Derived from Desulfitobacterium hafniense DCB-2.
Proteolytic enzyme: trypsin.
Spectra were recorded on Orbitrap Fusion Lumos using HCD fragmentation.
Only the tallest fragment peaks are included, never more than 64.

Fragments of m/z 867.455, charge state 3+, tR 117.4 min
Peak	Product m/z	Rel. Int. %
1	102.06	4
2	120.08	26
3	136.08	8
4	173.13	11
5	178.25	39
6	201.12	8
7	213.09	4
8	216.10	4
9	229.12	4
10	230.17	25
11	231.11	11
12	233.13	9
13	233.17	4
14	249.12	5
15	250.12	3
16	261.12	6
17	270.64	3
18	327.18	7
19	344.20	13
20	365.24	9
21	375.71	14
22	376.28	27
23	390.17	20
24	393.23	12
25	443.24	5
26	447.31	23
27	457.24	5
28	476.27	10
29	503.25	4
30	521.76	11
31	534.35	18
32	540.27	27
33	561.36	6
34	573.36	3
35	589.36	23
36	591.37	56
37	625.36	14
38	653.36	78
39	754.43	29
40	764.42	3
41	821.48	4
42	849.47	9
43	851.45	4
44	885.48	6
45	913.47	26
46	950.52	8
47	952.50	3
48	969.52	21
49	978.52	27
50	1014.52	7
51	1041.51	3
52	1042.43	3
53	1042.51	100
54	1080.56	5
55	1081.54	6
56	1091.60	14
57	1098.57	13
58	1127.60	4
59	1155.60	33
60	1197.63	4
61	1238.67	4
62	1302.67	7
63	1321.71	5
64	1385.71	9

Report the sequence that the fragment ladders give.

The neutral mass of the precursor (m/z 867.455, 3+) is 2599.343 Da.

Here is the y series, read from the C-terminus and starting from water plus a proton (19.018):
y1 376.28: +357.26 = K(+229.16)
y2 447.31: +71.03 = A
y3 534.35: +87.04 = S
y4 591.37: +57.02 = G
y5 754.43: +163.06 = Y
y7 969.52: +215.09 = a gap that could be N + T, or Q + S
y8 1098.57: +129.05 = E
y9 1197.63: +99.06 = V
MH+ - last y ion: 1402.72 = a stretch that the mass alone does not identify

Start at 1.007 (a proton) and follow the b series from the N-terminus:
b1 393.23: +392.22 = Y with the terminal +229.16
b2 540.27: +147.04 = M(+15.99)
b3 653.36: +113.09 = L/I
b5 913.47: +260.11 = a gap that could be L/I + M(+15.99), or P + Y
b6 1042.51: +129.04 = E
b7 1155.60: +113.09 = L/I
b8 1302.67: +147.07 = F

Joining the ladders at b 1302.67 and y 1197.63: 101.06 = T

What the steps support is (+229.16)-YM(+15.99)L<260.11>ELFTVE<215.09>YGSAK(+229.16); they leave the rest open. Read L as L or I.

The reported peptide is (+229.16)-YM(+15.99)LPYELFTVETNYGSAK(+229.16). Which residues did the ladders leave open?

- PY: calculated 260.116, observed 260.11
- TN: calculated 215.091, observed 215.09
The whole peptide comes to 2599.329 Da, against 2599.343 measured.

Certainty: 0.99
What each peak is: 102.06 -> E immonium; 120.08 -> F immonium; 136.08 -> Y immonium; 173.13 -> int TV-CO; 201.12 -> int TV; 216.10 -> int TN; 229.12 -> int VE; 230.17 -> tag ion; 231.11 -> int FT-H2O; 233.13 -> int PY-CO; 249.12 -> int FT; 261.12 -> int PY; 365.24 -> a1; 376.28 -> y1; 390.17 -> int PYE; 393.23 -> b1; 447.31 -> y2; 476.27 -> b2-CH4SO; 503.25 -> int LPYE; 534.35 -> y3; 540.27 -> b2; 573.36 -> y4-H2O; 589.36 -> b3-CH4SO; 591.37 -> y4; 625.36 -> a3; 653.36 -> b3; 754.43 -> y5; 849.47 -> b5-CH4SO; 851.45 -> y6-NH3; 885.48 -> a5; 913.47 -> b5; 952.50 -> y7-NH3; 969.52 -> y7; 978.52 -> b6-CH4SO; 1014.52 -> a6; 1042.51 -> b6; 1080.56 -> y8-H2O; 1081.54 -> y8-NH3; 1091.60 -> b7-CH4SO; 1098.57 -> y8; 1127.60 -> a7; 1155.60 -> b7; 1197.63 -> y9; 1238.67 -> b8-CH4SO; 1302.67 -> b8; 1385.71 -> b9-H2O